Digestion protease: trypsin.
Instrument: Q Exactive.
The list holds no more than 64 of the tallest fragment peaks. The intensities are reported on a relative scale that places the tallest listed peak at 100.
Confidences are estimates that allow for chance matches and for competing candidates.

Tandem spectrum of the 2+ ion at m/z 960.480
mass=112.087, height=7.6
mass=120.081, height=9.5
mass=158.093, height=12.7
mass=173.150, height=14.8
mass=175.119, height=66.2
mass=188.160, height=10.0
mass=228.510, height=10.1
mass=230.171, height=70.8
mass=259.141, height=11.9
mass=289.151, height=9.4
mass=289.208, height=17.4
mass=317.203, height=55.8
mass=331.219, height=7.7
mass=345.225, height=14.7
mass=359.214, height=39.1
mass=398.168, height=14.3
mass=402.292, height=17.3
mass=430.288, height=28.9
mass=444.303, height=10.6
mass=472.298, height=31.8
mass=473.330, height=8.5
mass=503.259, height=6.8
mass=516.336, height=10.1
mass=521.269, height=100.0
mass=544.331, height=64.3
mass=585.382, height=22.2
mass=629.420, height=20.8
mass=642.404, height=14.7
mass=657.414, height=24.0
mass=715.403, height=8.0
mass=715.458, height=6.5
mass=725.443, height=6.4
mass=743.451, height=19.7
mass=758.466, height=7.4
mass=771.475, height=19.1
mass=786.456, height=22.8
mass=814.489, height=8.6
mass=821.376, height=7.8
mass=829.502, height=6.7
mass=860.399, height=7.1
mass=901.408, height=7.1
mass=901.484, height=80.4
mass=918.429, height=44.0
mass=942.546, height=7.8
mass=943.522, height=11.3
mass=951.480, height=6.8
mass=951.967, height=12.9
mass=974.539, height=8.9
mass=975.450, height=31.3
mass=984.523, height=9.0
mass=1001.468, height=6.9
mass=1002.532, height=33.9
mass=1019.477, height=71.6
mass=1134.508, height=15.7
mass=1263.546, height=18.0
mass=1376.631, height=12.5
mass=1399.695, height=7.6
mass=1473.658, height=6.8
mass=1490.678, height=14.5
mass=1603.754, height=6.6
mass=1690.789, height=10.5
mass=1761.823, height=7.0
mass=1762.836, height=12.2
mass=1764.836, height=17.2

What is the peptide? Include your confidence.
* [TMT6plex]-SLNLEDTPANDSSATR	99%

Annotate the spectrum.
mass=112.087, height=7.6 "R-17 immonium"
mass=120.081, height=9.5 "?"
mass=158.093, height=12.7 "y1-17"
mass=173.150, height=14.8 "?"
mass=175.119, height=66.2 "y1"
mass=188.160, height=10.0 "?"
mass=228.510, height=10.1 "?"
mass=230.171, height=70.8 "cleaved tag"
mass=259.141, height=11.9 "y2-17"
mass=289.151, height=9.4 "?"
mass=289.208, height=17.4 "a1"
mass=317.203, height=55.8 "b1"
mass=331.219, height=7.7 "?"
mass=345.225, height=14.7 "?"
mass=359.214, height=39.1 "?"
mass=398.168, height=14.3 "PAND internal"
mass=402.292, height=17.3 "a2"
mass=430.288, height=28.9 "b2"
mass=444.303, height=10.6 "?"
mass=472.298, height=31.8 "?"
mass=473.330, height=8.5 "?"
mass=503.259, height=6.8 "y5-18"
mass=516.336, height=10.1 "a3"
mass=521.269, height=100.0 "y5"
mass=544.331, height=64.3 "b3"
mass=585.382, height=22.2 "?"
mass=629.420, height=20.8 "a4"
mass=642.404, height=14.7 "?"
mass=657.414, height=24.0 "b4"
mass=715.403, height=8.0 "?"
mass=715.458, height=6.5 "?"
mass=725.443, height=6.4 "?"
mass=743.451, height=19.7 "?"
mass=758.466, height=7.4 "a5"
mass=771.475, height=19.1 "?"
mass=786.456, height=22.8 "b5"
mass=814.489, height=8.6 "?"
mass=821.376, height=7.8 "y8"
mass=829.502, height=6.7 "?"
mass=860.399, height=7.1 "?"
mass=901.408, height=7.1 "y9-17"
mass=901.484, height=80.4 "b6"
mass=918.429, height=44.0 "y9"
mass=942.546, height=7.8 "?"
mass=943.522, height=11.3 "?"
mass=951.480, height=6.8 "p-18(2+)"
mass=951.967, height=12.9 "p-17(2+)"
mass=974.539, height=8.9 "a7"
mass=975.450, height=31.3 "?"
mass=984.523, height=9.0 "b7-18"
mass=1001.468, height=6.9 "y10-18"
mass=1002.532, height=33.9 "b7"
mass=1019.477, height=71.6 "y10"
mass=1134.508, height=15.7 "y11"
mass=1263.546, height=18.0 "y12"
mass=1376.631, height=12.5 "y13"
mass=1399.695, height=7.6 "b11"
mass=1473.658, height=6.8 "y14-17"
mass=1490.678, height=14.5 "y14"
mass=1603.754, height=6.6 "y15"
mass=1690.789, height=10.5 "?"
mass=1761.823, height=7.0 "?"
mass=1762.836, height=12.2 "?"
mass=1764.836, height=17.2 "?"

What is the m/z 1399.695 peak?
The peak at m/z 1399.695 belongs to b11, i.e. the first 11 residues (SLNLEDTPAND), charge 1+.

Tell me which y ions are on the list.
y1, y5, y8, y9, y10, y11, y12, y13, y14 and y15.